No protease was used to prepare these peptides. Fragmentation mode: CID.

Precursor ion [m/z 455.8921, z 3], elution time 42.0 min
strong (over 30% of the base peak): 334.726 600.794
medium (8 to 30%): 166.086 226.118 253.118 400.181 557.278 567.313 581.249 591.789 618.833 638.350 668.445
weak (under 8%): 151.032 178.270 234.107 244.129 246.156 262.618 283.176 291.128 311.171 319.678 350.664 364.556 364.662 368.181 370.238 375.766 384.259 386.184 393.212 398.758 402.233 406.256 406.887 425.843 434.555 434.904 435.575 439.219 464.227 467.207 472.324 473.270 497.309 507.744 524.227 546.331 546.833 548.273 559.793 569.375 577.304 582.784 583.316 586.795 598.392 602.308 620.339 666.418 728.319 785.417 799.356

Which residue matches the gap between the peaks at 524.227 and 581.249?
Observed difference: 57.022. Matching residue: glycine (G). Residue mass: 57.021.

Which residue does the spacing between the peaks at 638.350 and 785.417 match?
The spacing of 147.067 matches phenylalanine (F), whose residue mass is 147.068.

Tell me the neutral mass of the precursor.
The expression (m/z − 1.00728) × 3 evaluates to 1364.654 Da.

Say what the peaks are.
{"b(11) 2+": 600.794, "b(10) 2+": 557.278, "b(11)-H2O 2+": 591.789, "y(1)": 166.086, "y(6)": 638.350, "b(7) 2+": 400.181, "b(5)": 581.249, "y(5)": 567.313, "y(2)": 253.118, "b(5) 2+": 291.128, "b(6) 2+": 364.662, "b(6)": 728.319, "y(7)": 785.417, "y(7) 2+": 393.212, "y(6) 2+": 319.678, "b(7)": 799.356, "b(10)-H2O 2+": 548.273, "internal-KSVS": 402.233, "b(4)": 524.227, "b(9) 2+": 507.744, "b(8) 2+": 464.227, "y(6)-H2O": 620.339, "b(3) 2+": 234.107, "y(4)": 439.219, "b(4) 2+": 262.618, "b(3)": 467.207}

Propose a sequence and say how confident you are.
{"RYM(ox)GGFAKSVSF": "almost certain"}
Likely interfering peptide: GSVPVIIAR/2 at m/z 456.29, with b(3) 244.129, y(2) 246.156, y(4) 472.324, b(7) 666.418, y(6) 668.445